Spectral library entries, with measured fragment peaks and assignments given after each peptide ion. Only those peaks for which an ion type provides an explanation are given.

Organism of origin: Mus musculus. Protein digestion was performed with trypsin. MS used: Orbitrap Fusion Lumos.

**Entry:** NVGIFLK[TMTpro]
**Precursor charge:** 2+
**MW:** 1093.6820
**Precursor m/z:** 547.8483
m/z  I(rel)  Ion
120.080  24  imm F
143.118  7  int. GI-CO
171.112  3  int. GI
186.123  68  a2
197.092  11  b2-NH3
214.118  100  b2
254.113  11  b3-NH3
271.139  50  b3
305.214  14  intact tag
318.181  5  int. GIF
356.229  4  a4
367.197  2  b4-NH3
384.224  4  b4
451.319  92  y1
482.308  1  y6-NH3++
514.265  1  b5-NH3
564.403  48  y2
693.461  1  y3-H2O
711.471  56  y3
824.554  6  y4
881.575  16  y5
Confidence: 95%

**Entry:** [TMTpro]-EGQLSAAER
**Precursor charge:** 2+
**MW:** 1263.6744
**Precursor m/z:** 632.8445
m/z  I(rel)  Ion
112.087  6  imm R-NH3
157.108  4  y1-H2O
158.092  16  y1-NH3
175.118  100  y1
230.113  8  int. SAA
287.134  7  y2-NH3
304.161  5  y2
305.213  32  intact tag
358.171  6  y3-NH3
406.261  7  a1
434.256  24  b1
446.235  11  y4
491.277  9  b2
516.242  5  y5-NH3
533.266  8  y5
591.340  7  a3
619.336  40  b3
623.839  6  parent-H2O++
646.350  9  y6
732.419  11  b4
801.441  9  b5-H2O
819.453  12  b5
831.430  49  y8
872.472  6  b6-H2O
890.484  5  b6
Confidence: 99%

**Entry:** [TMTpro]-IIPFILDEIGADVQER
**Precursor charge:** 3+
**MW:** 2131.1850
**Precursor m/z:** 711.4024
m/z  I(rel)  Ion
120.080  8  imm F
158.092  3  y1-NH3
171.112  2  int. IG
175.119  12  y1
183.149  1  int. IP-CO
199.180  2  int. IL-CO
201.123  3  int. LD-CO
211.144  1  int. IP
217.081  2  int. DE-CO
217.133  4  int. PF-CO
227.175  2  int. IL
228.134  3  int. VQ
229.118  7  int. LD
242.149  2  int. IGA
244.092  5  int. GAD
245.076  9  int. DE
245.128  6  int. PF
258.108  2  int. QE
287.135  2  y2-NH3
304.161  3  y2
305.214  7  intact tag
340.148  2  int. LDE-H2O
342.202  5  int. ILD
343.161  4  int. DVQ
357.176  2  int. VQE
358.160  5  int. LDE
358.212  4  int. IPF
390.303  7  a1
415.193  3  y3-NH3
418.298  40  b1
432.220  5  y3
503.387  3  a2
514.260  1  y4-NH3
531.288  34  y4
531.382  92  b2
586.322  7  int. PFILD
628.434  17  b3
629.288  1  y5-NH3
646.315  11  y5
717.351  14  y6
747.508  13  a4
757.347  3  y7-NH3
774.373  76  y7
775.503  100  b4
860.592  6  a5
887.457  25  y8
888.586  36  b5
998.488  5  y9-H2O
1001.670  4  b6
1016.498  13  y9
1114.506  1  y10-NH3
1116.697  3  b7
1131.525  20  y10
1244.609  9  y11
1245.739  3  b8
Confidence: 99%

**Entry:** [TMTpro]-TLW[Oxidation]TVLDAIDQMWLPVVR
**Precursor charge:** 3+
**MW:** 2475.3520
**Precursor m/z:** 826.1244
m/z  I(rel)  Ion
158.092  6  y1-NH3
159.091  11  imm W
169.133  9  int. PV-CO
173.128  5  int. TV-CO
175.118  30  y1
197.128  13  int. PV
201.123  7  int. TV
211.144  4  int. LP
229.118  11  int. LD
244.092  14  int. DQ
257.160  10  y2-NH3
274.187  8  y2
296.196  7  int. PVV
300.155  9  int. LDA
305.214  7  intact tag
318.126  4  int. MW
328.186  5  int. VLD
357.176  6  int. IDQ
375.133  7  int. DQM
378.266  3  a1
406.261  48  b1
453.281  23  y4-NH3
470.307  91  y4
491.350  11  a2
501.335  12  b2-H2O
519.345  100  b2
561.211  4  int. DQMW
566.365  5  y5-NH3
583.391  36  y5
703.408  3  b3-H2O
721.419  39  b3
752.443  5  y6-NH3
769.470  59  y6
794.470  3  a4
804.456  57  b4-H2O
822.466  56  b4
900.509  28  y7
903.524  31  b5-H2O
921.534  39  b5
1011.541  19  y8-NH3
1028.568  36  y8
1034.617  15  b6
1131.635  7  b7-H2O
1143.595  47  y9
1149.644  25  b7
1220.681  15  b8
1256.678  15  y10
1327.715  11  y11
1442.740  12  y12
1555.822  4  y13
Confidence: 90%